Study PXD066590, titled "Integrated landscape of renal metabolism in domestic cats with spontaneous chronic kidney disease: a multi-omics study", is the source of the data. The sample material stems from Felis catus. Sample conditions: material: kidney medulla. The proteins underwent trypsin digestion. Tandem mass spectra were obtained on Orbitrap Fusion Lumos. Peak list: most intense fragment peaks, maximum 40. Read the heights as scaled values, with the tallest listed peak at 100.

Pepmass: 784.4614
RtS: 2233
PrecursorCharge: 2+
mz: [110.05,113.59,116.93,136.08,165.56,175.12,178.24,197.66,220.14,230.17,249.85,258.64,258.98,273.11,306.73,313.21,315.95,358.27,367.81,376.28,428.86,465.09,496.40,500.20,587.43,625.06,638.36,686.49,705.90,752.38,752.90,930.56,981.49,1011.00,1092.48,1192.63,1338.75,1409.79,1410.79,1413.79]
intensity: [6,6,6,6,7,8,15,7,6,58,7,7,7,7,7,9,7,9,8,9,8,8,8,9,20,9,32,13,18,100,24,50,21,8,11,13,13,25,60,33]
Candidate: [+229.1629]-K[+229.1629]EVDMMK[+229.1629] - 0.50
Fragment assignments:
m/z 376.28: y_1
m/z 638.36: y_3
m/z 981.49: y_6
m/z 587.43: b_1
m/z 930.56: b_4
m/z 1192.63: b_6
m/z 358.27: y_1-H2O
m/z 230.17: cleaved tag